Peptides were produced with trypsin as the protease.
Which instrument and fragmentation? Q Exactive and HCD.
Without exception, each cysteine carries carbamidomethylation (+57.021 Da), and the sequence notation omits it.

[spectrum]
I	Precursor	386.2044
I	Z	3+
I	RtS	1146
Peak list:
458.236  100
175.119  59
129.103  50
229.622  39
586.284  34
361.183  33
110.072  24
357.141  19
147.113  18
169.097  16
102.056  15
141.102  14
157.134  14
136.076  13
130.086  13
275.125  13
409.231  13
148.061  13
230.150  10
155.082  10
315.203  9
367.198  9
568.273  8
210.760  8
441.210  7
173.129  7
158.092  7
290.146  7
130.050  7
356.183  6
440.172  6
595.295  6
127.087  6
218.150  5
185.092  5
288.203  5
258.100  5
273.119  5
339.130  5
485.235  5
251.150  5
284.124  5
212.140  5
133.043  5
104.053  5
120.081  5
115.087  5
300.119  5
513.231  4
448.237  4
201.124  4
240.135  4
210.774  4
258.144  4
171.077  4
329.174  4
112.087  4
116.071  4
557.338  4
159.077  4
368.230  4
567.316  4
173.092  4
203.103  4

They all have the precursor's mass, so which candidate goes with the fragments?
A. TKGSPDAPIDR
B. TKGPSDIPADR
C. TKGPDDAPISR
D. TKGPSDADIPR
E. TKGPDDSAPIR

It is B, TKGPSDIPADR. Counting the matched b and y ions gives 4 for A, 7 for B, 3 for C, 3 for D and 3 for E.

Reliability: confident
Ions assigned: 175.119 -> y1; 290.146 -> y2; 361.183 -> y3; 458.236 -> y4; 229.622 -> y4(2+); 230.150 -> b2; 586.284 -> b6; 158.092 -> y1-NH3; 273.119 -> y2-NH3; 441.210 -> y4-NH3; 212.140 -> b2-H2O; 367.198 -> b4-NH3; 568.273 -> b6-H2O; 127.087 -> internal GP-CO; 141.102 -> internal PA-CO; 155.082 -> internal GP; 169.097 -> internal PA; 185.092 -> internal PS; 284.124 -> internal PAD; 300.119 -> internal PSD; 357.141 -> internal GPSD; 112.087 -> imm R-NH3